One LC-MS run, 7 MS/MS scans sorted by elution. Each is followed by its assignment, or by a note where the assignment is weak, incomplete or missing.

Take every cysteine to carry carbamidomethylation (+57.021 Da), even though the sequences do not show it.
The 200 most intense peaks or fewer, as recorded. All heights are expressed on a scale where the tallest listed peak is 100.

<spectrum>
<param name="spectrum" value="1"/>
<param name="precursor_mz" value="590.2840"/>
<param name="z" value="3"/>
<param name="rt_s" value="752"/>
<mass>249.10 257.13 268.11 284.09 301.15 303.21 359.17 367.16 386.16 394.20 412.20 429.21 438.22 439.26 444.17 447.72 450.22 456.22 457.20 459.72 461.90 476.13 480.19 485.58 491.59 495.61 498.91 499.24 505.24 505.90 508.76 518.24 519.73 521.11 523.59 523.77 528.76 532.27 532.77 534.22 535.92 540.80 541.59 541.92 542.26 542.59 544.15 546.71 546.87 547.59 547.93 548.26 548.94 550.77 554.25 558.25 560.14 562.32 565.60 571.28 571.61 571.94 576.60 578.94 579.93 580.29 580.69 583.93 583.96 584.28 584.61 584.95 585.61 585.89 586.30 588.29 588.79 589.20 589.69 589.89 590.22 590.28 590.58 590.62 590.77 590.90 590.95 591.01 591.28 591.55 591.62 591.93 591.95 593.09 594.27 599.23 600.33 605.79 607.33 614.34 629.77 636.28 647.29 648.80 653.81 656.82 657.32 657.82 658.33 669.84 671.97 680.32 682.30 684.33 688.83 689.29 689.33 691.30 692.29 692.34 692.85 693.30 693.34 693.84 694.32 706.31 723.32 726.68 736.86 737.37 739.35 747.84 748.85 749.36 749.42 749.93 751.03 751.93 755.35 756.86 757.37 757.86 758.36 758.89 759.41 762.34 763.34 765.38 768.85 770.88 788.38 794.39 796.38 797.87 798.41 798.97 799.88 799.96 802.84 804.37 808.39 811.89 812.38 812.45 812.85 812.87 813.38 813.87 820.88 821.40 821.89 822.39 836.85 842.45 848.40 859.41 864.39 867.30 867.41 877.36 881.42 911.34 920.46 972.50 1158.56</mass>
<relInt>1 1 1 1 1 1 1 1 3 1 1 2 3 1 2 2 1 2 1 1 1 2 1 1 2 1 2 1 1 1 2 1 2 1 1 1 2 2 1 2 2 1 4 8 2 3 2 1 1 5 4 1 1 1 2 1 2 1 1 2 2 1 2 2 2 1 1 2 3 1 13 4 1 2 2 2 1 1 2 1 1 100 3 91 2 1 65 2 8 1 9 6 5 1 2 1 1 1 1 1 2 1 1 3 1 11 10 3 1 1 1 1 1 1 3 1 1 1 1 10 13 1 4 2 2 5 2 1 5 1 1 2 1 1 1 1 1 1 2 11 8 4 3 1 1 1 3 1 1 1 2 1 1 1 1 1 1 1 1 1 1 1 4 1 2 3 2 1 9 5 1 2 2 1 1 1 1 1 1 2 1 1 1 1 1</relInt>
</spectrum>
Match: GAQEAHEAIRPTDMSR
Estimated confidence: medium
Also possible: GAQEAHEAIRPTDM[+15.9949]AR - very low
More than one peptide fits the precursor and some of the fragments.
Marked peaks for the first candidate: y_6 at 706.31, y_9(2+) at 523.77, y_10(2+) at 588.29, y_11(2+) at 656.82, y_12(2+) at 692.34, y_13(2+) at 756.86, y_14(2+) at 820.88, y_14(3+) at 547.59, y_15(3+) at 571.28, b_4 at 386.16, b_5 at 457.20, b_6 at 594.27, b_10(2+) at 532.27, b_13(2+) at 688.83, b_15(2+) at 797.87, y_6-NH3 at 689.29, y_10-NH3 at 1158.56, y_13-H2O(2+) at 747.84, y_14-H2O(2+) at 811.89, y_14-NH3(2+) at 812.38, b_13-NH3(2+) at 680.32, precursor-H2O(3+) at 584.28, precursor-NH3(3+) at 584.61, precursor(3+) at 590.28, b_10(2+)+i at 532.77, y_14(3+)+i at 547.93, y_15(3+)+i at 571.61, y_15(3+)+2i at 571.94, precursor-NH3(3+)+i at 584.95, y_10(2+)+i at 588.79, precursor(3+)+i at 590.62, precursor(3+)+2i at 590.95, y_11(2+)+i at 657.32, y_11(2+)+2i at 657.82, b_13(2+)+i at 689.33, y_12(2+)+i at 692.85, y_12(2+)+2i at 693.34, y_12(2+)+3i at 693.84, y_14-NH3(2+)+i at 812.87, y_14-NH3(2+)+2i at 813.38

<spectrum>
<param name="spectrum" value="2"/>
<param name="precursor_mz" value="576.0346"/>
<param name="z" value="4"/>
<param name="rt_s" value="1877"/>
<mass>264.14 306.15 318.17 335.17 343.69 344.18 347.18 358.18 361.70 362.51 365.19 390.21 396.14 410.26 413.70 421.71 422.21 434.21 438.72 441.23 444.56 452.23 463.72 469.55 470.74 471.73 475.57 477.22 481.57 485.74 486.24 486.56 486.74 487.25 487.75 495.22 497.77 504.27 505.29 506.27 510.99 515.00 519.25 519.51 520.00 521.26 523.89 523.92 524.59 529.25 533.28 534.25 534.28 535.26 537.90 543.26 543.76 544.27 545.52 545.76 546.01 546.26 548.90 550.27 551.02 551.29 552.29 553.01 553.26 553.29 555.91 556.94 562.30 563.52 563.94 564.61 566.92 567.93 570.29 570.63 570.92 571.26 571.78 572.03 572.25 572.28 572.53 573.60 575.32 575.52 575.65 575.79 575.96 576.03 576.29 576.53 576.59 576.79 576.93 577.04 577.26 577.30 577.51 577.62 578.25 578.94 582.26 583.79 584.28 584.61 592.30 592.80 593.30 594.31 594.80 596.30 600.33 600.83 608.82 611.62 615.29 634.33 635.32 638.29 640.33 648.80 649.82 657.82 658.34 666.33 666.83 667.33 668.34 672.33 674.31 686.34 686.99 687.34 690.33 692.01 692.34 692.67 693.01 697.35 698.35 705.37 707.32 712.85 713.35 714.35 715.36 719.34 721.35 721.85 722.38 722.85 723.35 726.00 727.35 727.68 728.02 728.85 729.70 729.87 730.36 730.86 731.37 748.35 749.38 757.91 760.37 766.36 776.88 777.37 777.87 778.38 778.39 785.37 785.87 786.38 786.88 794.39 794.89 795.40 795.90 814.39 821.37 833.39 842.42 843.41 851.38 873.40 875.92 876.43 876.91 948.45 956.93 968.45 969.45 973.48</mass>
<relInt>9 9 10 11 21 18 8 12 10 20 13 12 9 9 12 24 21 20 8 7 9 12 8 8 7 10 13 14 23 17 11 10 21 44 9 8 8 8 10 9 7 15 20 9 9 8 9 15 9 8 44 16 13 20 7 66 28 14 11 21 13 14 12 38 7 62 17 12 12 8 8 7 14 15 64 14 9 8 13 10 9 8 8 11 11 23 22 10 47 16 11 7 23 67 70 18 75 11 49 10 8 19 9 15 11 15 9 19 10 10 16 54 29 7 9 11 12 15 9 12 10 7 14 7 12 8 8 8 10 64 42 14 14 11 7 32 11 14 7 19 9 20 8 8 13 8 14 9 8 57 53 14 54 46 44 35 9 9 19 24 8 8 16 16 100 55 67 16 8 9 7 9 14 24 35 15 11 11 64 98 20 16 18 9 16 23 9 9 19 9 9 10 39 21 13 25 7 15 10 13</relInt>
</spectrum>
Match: no reliable match

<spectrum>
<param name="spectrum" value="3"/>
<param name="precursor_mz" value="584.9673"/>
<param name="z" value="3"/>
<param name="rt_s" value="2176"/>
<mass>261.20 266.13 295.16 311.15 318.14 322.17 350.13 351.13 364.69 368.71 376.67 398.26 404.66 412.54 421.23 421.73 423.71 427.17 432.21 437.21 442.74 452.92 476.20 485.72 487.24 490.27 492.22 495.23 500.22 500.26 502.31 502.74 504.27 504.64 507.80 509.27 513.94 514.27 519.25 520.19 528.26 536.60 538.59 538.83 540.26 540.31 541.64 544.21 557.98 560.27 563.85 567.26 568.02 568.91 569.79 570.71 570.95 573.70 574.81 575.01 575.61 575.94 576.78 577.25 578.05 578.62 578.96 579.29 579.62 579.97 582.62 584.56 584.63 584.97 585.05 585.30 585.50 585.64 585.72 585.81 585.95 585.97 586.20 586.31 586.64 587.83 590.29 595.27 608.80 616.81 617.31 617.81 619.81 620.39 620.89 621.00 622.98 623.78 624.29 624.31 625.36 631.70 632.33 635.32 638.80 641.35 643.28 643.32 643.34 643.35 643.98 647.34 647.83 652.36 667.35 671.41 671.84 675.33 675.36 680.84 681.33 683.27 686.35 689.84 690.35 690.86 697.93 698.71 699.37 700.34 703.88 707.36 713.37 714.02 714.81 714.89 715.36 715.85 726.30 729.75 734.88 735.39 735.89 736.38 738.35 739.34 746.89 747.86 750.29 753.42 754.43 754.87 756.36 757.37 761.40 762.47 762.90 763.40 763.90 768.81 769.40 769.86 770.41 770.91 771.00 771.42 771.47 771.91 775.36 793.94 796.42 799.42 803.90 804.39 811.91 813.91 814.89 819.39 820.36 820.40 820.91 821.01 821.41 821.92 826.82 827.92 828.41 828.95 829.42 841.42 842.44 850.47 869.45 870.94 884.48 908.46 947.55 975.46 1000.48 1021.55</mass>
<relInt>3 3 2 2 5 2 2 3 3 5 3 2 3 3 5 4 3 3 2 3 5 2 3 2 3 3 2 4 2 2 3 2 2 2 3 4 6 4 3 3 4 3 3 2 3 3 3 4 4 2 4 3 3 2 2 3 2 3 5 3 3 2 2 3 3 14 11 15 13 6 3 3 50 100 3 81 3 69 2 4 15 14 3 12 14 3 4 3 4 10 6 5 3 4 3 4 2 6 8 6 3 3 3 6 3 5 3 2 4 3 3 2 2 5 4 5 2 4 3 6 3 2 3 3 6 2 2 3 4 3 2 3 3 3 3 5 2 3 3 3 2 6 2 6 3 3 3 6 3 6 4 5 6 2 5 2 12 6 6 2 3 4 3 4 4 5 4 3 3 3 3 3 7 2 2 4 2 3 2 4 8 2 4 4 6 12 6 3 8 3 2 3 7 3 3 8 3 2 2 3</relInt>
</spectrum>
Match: unassigned

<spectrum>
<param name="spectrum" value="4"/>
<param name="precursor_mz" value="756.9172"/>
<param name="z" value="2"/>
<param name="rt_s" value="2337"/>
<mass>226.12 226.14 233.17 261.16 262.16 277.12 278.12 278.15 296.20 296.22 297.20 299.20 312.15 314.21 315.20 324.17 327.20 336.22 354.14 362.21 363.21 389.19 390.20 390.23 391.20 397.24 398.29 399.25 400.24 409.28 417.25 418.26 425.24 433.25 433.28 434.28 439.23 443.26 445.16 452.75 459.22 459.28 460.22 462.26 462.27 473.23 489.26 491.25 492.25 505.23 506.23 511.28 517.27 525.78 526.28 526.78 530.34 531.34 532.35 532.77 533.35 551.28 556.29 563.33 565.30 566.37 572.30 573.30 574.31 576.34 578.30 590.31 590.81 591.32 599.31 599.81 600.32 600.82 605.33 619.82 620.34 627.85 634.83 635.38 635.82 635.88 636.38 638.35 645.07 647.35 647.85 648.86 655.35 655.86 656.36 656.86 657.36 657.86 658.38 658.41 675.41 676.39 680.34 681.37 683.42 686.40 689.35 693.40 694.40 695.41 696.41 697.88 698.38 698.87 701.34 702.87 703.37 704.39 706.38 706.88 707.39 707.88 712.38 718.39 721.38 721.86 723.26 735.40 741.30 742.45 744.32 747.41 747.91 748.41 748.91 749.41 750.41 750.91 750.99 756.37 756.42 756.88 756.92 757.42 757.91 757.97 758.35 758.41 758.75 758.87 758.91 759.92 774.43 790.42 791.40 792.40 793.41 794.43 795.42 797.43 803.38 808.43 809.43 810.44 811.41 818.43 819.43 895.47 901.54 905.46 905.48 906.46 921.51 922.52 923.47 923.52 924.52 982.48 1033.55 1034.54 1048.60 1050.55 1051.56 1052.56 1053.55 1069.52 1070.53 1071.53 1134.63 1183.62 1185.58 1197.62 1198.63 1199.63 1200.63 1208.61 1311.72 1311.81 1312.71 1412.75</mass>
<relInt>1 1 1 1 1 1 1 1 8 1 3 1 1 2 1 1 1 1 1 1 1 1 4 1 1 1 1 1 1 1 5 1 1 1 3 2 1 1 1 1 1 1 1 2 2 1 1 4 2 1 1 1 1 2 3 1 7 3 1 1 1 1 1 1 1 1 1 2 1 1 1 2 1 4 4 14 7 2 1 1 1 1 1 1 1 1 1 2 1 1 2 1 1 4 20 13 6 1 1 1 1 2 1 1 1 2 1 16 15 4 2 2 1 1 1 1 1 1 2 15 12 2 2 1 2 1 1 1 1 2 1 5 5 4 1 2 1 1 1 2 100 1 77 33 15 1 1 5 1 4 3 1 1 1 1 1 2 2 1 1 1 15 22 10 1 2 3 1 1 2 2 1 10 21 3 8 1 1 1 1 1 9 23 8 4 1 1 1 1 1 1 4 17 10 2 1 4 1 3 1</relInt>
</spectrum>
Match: not identified
Part of the spectrum fits: VTLFELDYLNRK, 2+, precursor 755.91. Ions: b_3 at 314.21, y_3 at 417.25, y_4 at 530.34, b_5 at 590.31, y_5 at 693.40, y_6 at 808.43, b_7 at 818.43, y_7 at 921.51, y_8 at 1050.55, y_9 at 1197.62

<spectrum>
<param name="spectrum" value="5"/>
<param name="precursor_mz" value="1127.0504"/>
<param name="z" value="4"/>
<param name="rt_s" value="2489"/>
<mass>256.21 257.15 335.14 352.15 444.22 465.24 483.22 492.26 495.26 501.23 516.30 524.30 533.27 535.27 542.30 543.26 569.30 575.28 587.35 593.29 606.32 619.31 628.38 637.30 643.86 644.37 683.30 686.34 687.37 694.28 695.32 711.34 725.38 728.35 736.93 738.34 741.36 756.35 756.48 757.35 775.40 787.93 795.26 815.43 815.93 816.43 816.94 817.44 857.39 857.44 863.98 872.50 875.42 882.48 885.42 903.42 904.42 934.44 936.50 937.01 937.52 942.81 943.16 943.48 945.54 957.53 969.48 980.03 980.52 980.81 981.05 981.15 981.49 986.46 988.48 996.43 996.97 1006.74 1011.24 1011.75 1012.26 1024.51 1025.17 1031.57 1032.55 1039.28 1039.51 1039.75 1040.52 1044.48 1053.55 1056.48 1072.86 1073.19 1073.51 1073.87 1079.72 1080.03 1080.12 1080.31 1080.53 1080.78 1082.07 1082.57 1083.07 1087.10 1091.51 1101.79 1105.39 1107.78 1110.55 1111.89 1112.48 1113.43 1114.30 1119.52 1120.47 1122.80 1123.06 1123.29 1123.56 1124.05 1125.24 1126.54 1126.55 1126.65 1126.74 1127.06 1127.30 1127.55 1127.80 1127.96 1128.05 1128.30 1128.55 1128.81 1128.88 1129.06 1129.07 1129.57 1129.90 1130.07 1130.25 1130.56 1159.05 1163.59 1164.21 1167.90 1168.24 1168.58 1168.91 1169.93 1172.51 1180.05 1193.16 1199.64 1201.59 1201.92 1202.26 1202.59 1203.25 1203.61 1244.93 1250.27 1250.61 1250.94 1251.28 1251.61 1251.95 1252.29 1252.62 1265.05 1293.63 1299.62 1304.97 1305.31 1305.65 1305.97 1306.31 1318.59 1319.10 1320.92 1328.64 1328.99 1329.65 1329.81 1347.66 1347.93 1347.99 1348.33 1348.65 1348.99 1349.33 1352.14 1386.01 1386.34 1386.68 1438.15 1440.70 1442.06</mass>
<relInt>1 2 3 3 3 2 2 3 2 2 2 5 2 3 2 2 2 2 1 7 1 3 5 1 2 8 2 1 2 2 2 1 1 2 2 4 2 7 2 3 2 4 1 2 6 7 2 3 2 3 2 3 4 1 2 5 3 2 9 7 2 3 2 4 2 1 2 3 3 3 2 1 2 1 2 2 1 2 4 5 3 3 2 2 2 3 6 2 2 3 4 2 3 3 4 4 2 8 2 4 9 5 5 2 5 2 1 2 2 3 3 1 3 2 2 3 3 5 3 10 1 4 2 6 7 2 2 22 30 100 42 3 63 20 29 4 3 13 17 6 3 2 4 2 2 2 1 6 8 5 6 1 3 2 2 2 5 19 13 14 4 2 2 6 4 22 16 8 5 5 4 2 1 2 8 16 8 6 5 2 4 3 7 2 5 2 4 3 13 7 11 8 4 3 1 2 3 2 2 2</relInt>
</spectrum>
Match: no reliable match

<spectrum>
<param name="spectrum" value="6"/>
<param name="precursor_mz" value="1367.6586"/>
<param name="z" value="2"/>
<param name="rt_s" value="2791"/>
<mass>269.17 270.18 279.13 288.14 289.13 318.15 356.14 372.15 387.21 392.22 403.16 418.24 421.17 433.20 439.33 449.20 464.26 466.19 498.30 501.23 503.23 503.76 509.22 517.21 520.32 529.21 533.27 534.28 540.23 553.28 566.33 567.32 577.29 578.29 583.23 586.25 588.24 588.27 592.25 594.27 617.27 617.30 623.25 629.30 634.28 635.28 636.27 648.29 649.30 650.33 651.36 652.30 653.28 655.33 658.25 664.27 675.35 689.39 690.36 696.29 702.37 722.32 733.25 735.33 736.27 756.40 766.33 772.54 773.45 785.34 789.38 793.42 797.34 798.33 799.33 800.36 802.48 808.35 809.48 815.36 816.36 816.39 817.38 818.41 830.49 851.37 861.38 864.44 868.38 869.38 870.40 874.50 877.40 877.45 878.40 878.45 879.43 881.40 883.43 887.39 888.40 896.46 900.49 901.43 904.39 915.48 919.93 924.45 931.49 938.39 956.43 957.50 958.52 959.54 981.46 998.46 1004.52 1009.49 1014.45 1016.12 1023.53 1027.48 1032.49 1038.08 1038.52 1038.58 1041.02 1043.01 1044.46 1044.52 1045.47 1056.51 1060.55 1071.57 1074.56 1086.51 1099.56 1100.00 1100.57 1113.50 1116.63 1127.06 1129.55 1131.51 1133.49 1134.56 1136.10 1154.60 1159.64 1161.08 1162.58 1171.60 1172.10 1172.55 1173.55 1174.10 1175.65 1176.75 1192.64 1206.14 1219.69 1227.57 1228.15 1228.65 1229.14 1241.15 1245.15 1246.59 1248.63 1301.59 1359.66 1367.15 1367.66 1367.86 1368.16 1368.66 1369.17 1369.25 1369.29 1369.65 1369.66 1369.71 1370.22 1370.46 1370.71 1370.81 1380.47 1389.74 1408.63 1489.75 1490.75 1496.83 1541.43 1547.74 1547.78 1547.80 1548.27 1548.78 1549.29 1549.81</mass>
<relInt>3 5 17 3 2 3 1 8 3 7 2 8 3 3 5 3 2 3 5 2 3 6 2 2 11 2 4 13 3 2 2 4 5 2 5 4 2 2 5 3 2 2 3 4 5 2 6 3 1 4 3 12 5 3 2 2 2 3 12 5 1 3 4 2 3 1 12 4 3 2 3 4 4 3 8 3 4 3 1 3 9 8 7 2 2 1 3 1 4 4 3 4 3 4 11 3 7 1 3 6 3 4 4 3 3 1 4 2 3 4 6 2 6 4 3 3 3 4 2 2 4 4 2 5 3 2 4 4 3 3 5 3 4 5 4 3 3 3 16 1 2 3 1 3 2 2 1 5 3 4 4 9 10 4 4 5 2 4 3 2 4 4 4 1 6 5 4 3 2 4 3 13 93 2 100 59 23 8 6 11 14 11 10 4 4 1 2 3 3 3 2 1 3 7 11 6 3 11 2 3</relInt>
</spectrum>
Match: none found
Part of the spectrum fits: TSVNSYYASASLGFLDTYFIDATAR, 2+, precursor 1367.15. Ions: b_6 at 652.30, y_7 at 793.42, b_7 at 815.36, b_10 at 1044.46, y_10 at 1172.55, b_13 at 1301.59

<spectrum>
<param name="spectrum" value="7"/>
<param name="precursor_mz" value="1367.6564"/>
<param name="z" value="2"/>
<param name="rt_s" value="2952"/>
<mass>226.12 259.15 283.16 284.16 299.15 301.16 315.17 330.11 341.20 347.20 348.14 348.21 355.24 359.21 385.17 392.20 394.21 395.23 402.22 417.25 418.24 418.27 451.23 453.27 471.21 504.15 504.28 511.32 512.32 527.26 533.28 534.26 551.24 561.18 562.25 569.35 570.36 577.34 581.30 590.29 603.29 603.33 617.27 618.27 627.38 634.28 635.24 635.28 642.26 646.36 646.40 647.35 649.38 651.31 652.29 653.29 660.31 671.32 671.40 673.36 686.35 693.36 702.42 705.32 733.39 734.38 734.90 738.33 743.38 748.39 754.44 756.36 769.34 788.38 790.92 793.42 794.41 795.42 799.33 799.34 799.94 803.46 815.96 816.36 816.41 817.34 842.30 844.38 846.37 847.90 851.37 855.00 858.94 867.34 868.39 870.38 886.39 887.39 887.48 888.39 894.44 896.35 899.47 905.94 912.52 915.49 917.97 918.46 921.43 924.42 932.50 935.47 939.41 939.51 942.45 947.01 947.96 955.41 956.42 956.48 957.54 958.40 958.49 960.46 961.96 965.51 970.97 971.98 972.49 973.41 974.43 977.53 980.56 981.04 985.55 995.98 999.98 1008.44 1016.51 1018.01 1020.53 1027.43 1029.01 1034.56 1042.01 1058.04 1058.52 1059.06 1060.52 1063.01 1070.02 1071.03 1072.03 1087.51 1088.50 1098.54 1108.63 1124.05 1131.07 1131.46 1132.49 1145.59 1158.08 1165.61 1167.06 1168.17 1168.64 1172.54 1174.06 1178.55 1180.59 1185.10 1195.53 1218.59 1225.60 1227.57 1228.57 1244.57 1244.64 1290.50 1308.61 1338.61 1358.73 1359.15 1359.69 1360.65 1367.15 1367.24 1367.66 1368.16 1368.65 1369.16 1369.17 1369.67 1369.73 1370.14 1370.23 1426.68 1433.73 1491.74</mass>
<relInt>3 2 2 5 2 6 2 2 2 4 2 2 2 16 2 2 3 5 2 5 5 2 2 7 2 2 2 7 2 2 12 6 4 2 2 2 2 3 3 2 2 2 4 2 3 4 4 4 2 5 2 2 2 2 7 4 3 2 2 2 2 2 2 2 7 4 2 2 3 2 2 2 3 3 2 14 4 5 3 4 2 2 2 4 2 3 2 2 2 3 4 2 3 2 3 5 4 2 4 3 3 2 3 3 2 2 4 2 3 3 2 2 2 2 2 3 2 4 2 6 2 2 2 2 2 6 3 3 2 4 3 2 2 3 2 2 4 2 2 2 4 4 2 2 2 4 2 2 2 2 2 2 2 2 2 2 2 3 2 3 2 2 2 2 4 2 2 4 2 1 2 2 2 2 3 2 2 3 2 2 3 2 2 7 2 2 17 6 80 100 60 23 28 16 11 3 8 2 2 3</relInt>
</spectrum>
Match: none found
Part of the spectrum fits: TSVNSYYASASLGFLDTYFIDATAR, 2+, precursor 1367.15. Ions: y_3 at 347.20, y_4 at 418.24, y_7 at 793.42, b_8 at 886.39, b_12 at 1244.57

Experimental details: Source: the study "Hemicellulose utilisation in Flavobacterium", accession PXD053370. The sample originates from Flavobacterium sp. F52. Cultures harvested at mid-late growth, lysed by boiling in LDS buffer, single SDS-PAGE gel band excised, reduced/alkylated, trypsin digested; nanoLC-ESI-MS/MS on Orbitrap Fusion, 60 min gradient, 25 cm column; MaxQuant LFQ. Recorded for this sample: strain: DSM2064 (UW101); material: whole cells; medium: minimal A medium with xyloglucan. Peptides were generated by digestion with trypsin. Data were collected on Orbitrap Fusion.